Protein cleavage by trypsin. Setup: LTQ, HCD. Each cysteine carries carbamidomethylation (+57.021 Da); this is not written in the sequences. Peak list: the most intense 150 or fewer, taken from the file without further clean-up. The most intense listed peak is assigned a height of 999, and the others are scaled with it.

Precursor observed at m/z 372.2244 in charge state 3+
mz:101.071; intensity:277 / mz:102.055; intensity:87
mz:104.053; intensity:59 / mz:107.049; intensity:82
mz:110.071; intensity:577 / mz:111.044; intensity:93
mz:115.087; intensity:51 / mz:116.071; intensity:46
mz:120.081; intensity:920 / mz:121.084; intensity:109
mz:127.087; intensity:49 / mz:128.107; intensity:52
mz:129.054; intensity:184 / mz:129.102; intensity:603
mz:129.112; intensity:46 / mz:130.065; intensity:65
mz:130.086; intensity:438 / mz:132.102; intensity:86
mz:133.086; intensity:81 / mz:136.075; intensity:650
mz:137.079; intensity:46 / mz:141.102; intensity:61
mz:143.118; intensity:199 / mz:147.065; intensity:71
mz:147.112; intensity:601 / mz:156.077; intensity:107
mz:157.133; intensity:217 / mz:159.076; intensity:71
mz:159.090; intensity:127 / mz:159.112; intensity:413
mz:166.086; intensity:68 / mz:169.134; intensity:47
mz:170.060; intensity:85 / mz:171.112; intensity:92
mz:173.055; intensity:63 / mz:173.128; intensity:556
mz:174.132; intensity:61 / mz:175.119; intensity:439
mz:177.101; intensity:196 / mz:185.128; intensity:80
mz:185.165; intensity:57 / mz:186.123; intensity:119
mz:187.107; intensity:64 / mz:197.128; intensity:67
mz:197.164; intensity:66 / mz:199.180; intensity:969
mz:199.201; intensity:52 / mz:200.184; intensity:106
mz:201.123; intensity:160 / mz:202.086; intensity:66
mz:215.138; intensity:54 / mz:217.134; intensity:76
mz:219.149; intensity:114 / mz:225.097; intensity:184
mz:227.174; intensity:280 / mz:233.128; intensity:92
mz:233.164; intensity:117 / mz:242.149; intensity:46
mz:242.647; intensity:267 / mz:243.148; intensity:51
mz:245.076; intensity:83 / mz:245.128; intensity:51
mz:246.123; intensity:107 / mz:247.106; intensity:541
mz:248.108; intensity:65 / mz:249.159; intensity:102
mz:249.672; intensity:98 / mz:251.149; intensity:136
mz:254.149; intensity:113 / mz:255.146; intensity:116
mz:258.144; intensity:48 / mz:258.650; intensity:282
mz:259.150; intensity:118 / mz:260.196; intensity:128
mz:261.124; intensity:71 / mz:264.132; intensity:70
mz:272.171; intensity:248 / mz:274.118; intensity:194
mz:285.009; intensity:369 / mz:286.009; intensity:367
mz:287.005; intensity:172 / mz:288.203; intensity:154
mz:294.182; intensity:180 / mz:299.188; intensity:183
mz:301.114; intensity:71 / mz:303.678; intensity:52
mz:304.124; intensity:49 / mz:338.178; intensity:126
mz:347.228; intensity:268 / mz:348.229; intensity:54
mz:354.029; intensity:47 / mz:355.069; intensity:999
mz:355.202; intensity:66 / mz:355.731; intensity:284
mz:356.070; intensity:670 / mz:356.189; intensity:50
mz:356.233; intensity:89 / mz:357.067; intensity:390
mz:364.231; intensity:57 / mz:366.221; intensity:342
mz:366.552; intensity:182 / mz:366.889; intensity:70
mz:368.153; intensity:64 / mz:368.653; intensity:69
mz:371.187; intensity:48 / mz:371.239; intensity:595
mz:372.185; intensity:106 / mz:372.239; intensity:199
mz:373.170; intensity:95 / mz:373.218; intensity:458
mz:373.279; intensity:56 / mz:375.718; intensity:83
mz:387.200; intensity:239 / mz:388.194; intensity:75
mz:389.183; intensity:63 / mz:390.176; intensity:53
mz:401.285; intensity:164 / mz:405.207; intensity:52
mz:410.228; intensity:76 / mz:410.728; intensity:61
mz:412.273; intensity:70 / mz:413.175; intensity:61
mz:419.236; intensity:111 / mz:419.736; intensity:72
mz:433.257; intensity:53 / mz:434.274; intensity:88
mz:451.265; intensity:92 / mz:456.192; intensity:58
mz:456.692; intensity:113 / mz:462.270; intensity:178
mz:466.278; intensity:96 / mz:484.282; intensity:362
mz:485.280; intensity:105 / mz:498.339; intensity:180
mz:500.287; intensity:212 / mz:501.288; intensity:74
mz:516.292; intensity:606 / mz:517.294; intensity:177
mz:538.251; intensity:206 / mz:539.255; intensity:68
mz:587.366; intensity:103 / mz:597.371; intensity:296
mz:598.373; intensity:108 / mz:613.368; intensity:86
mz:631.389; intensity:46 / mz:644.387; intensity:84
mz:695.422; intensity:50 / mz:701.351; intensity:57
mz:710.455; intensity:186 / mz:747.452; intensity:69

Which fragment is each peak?
mz,ion
147.112,y1 +K
260.196,y2 +L
347.228,y3 +S
484.282,y4 +H
242.647,y4^2
597.371,y5 +L
299.188,y5^2
710.455,y6 +L
355.731,y6^2
412.273,y7^2 +I
405.207,b3 +QYI
129.102,y1-H2O
130.086,y1-NH3
466.278,y4-H2O
274.118,b2-H2O
387.200,b3-H2O
500.287,b4-H2O
613.368,b5-H2O
375.718,b6-H2O^2
419.236,b7-H2O^2
101.071,a1
264.132,a2
366.221,parent-H2O^3
338.178,LHS internal
364.231,LLH internal
451.265,LLHS internal
110.071,H immonium
136.075,Y immonium
137.079,Y immonium M+1
243.148,y4^2 M+1
348.229,y3 M+1
356.233,y6^2 M+1
366.552,parent-H2O^3 M+1
366.889,parent-H2O^3 M+2
419.736,b7-H2O^2 M+1
501.288,b4-H2O M+1
598.373,y5 M+1

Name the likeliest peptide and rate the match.
QYILLHSLK - 99%